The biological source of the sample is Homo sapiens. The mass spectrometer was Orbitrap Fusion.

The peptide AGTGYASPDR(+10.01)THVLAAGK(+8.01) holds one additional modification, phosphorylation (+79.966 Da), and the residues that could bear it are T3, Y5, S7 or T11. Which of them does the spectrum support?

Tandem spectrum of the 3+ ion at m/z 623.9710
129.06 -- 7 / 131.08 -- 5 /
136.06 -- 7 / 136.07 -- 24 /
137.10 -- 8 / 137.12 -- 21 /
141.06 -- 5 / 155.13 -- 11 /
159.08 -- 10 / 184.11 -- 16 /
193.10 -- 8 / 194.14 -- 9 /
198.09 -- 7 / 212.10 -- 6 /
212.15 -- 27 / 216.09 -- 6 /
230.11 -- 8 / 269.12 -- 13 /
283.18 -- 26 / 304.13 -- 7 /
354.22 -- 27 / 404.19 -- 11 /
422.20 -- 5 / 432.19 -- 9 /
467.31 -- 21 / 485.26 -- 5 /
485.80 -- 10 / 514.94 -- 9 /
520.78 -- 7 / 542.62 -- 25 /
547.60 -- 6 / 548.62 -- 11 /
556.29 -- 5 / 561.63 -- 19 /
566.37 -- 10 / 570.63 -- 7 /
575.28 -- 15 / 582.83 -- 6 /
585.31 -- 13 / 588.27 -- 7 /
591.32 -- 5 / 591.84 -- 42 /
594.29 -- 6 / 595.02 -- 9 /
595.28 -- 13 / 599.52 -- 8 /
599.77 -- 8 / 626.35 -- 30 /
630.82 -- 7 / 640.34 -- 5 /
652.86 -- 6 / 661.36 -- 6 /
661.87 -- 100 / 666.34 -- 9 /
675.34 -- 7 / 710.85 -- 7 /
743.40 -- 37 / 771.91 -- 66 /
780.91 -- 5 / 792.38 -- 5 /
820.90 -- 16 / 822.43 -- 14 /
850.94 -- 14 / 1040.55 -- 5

Site = S7; peptide = AGTGYAS(+79.97)PDR(+10.01)THVLAAGK(+8.01). Looking at y12^2 at 675.34 and y13^2 at 710.85, the match is with S7, not with Y5. Fits S7, not T3: b3 at 230.11, y12^2 at 675.34 and y13^2 at 710.85. There is a fit between y9^2 at 485.80 and y11^2 at 591.84 and S7, and none between y9^2 at 485.80 and y11^2 at 591.84 and T11.

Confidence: 99%
Fragment annotation:
m/z 129.06: b2
m/z 131.08: internal GT-28
m/z 136.07: Imm-Y
m/z 137.12: y1-18
m/z 141.06: internal GT-18
m/z 155.13: y1
m/z 159.08: internal GT
m/z 194.14: y2-18
m/z 212.10: b3-18
m/z 212.15: y2
m/z 230.11: b3
m/z 269.12: b4-18
m/z 283.18: y3
m/z 354.22: y4
m/z 432.19: b5-18
m/z 467.31: y5
m/z 485.80: y9^2
m/z 547.60: y15^3
m/z 566.37: y6
m/z 582.83: y11-18^2
m/z 591.84: y11^2
m/z 626.35: y12-98^2
m/z 661.87: y13-98^2
m/z 666.34: y12-18^2
m/z 675.34: y12^2
m/z 710.85: y13^2
m/z 743.40: y14-98^2
m/z 771.91: y15-98^2
m/z 792.38: y14^2
m/z 820.90: y15^2
m/z 822.43: y16-98^2
m/z 850.94: y17-98^2